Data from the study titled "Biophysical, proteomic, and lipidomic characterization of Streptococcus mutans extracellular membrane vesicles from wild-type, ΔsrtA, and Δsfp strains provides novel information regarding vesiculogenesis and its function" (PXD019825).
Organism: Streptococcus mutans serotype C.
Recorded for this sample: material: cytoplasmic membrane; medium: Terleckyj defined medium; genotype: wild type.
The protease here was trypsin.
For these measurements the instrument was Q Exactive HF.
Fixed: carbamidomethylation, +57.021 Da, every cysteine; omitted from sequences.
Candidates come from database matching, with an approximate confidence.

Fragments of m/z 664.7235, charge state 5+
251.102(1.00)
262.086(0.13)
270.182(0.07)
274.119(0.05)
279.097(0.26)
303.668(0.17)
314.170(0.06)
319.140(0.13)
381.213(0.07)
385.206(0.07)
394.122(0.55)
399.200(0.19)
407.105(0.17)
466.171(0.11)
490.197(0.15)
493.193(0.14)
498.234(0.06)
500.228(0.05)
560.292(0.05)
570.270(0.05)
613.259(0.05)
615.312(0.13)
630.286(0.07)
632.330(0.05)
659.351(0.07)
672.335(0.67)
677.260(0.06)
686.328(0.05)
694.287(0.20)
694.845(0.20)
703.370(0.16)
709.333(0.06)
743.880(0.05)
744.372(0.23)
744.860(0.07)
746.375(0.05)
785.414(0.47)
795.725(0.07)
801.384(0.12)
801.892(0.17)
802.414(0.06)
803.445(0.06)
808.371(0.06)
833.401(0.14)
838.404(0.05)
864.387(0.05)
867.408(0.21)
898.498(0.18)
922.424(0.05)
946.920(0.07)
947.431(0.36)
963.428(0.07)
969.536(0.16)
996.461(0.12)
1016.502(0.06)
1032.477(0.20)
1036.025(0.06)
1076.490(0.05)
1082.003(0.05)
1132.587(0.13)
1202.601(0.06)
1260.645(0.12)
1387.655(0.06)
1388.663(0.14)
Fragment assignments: 381.21 [y3 +YAK], 615.31 [y5 +SF], 672.34 [y6 +G], 785.41 [y7 +L], 898.50 [y8 +I], 969.54 [y9 +A], 1132.59 [y10 +Y], 1260.65 [y11 +Q], 1036.03 [y18^2], 795.73 [y21^3 +NAE], 838.40 [y23^3 +GA], 319.14 [b3 +GFN], 466.17 [b4 +M[Oxidation]], 694.29 [b6 +LD], 864.39 [b8 +LG], 630.29 [b6-CH4SO], 677.26 [b6-NH3], 1387.66 [b26-H2O^2], 490.20 [NM[Oxidation]LD internal]
Proposed peptides:
* GFNM[Oxidation]LDLGANAENTAHHLHQYAILGSFYAK (0.99)
Chemical formula: C149H219N41O44S | Error: -2.1 ppm | Cleavages seen: 15 of 29 | Protein match: Phosphate acyltransferase (plsX, Q8DWL9)
Looks chimeric with: DYDVVAVCMDVGEGKDLEFIHDK, 4+, precursor 664.31. Ions: 279.10 [b2], 394.12 [b3], 399.20 [y3], 493.19 [b4], 659.35 [y5], 1016.50 [y8]